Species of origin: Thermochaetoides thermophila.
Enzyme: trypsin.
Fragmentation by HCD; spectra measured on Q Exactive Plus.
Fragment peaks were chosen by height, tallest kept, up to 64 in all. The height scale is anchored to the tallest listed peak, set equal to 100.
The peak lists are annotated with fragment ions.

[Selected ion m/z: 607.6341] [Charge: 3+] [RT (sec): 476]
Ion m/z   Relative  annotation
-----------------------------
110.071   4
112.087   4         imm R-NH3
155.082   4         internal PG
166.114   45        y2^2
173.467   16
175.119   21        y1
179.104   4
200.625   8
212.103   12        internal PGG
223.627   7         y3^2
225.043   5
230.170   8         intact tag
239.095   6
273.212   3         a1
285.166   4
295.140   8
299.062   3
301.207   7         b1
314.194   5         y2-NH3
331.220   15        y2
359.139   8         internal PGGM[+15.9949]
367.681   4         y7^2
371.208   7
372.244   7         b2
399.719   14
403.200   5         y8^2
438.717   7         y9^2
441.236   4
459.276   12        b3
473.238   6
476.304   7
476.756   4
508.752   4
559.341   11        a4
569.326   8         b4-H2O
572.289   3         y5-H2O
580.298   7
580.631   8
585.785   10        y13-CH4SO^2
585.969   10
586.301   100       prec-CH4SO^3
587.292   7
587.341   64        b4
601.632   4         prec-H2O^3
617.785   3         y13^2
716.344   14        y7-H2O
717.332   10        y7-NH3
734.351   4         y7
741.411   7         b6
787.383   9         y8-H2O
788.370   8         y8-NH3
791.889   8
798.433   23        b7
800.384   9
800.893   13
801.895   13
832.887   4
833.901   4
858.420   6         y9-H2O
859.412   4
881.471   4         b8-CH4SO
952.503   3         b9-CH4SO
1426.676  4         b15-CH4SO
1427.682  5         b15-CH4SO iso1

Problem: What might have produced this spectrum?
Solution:
  [+229.1629]-AASQPGGM[+15.9949]AAGSSGN[+0.9840]RR (99%)